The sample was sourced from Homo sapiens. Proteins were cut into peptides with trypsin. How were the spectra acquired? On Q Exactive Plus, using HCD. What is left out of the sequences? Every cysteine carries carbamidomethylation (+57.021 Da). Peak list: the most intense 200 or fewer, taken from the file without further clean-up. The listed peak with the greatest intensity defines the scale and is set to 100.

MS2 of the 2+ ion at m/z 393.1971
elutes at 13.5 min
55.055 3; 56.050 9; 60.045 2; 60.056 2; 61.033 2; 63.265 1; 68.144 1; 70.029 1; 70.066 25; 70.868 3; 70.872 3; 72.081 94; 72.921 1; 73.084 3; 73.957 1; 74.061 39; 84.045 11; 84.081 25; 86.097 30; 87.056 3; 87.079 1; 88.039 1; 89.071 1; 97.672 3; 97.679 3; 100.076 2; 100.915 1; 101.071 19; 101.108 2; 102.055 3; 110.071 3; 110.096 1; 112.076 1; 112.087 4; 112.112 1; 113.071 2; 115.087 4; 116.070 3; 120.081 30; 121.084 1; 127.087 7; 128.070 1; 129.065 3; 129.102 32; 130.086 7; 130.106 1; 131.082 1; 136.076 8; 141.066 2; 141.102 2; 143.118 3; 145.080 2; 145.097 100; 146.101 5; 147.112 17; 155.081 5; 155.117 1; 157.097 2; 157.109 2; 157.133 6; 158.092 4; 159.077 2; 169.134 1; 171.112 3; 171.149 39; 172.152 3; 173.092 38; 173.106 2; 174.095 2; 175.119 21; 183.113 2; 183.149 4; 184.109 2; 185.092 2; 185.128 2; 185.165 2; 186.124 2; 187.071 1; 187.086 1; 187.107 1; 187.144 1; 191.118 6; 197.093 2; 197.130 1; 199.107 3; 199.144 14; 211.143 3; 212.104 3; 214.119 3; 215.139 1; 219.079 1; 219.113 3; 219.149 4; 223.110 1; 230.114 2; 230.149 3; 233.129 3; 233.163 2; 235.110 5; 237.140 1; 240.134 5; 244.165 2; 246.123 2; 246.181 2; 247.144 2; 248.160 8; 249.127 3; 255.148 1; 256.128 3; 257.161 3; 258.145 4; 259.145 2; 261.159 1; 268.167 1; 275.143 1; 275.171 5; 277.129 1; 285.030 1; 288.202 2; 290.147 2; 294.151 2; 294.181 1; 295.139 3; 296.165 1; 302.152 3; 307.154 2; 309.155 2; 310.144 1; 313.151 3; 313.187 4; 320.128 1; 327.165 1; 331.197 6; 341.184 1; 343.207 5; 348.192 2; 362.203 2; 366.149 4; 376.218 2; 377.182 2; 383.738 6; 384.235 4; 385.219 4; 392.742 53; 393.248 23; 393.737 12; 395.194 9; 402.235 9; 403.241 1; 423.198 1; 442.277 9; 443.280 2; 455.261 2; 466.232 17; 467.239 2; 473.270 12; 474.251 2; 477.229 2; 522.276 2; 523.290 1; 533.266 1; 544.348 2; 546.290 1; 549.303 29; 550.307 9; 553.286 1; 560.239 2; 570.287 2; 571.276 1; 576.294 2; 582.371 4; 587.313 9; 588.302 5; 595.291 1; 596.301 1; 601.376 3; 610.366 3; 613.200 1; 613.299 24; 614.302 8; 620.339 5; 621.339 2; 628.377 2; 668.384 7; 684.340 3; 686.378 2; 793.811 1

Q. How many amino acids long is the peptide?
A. The peptide has 7 residues.

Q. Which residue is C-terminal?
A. K, lysine.

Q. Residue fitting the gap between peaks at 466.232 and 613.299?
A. The spacing comes out at 147.067. That corresponds to phenylalanine (F), residue mass 147.068.

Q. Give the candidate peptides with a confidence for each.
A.
#1 TAFAM(ox)TK [confident]

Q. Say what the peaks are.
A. {"74.061": "a1", "84.081": "imm K-NH3", "101.108": "imm K", "120.081": "imm F", "121.084": "imm F+i", "129.102": "y1-H2O", "130.086": "y1-NH3", "130.106": "y1-H2O+i", "145.097": "a2", "146.101": "a2+i", "147.112": "y1", "155.081": "b2-H2O", "173.092": "b2", "174.095": "b2+i", "230.149": "y2-H2O", "248.160": "y2", "290.147": "internal AFA", "302.152": "b3-H2O", "307.154": "y5(2+)", "320.128": "internal AM(ox)T", "331.197": "y3-CH4SO", "366.149": "internal FAM(ox)", "377.182": "y3-H2O", "395.194": "y3", "402.235": "y4-CH4SO", "403.241": "y4-CH4SO+i", "466.232": "y4", "467.239": "y4+i", "549.303": "y5-CH4SO", "550.307": "y5-CH4SO+i", "595.291": "y5-H2O", "613.299": "y5", "614.302": "y5+i", "620.339": "y6-CH4SO", "621.339": "y6-CH4SO+i", "684.340": "y6"}

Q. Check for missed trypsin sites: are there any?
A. No, none.

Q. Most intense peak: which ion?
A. Ion a2 is the peak at m/z 145.097: the first 2 residues (TA), charge 1+, minus CO.

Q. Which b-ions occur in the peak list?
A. b2.

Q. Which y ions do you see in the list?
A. y1, y2, y3, y4, y5 and y6.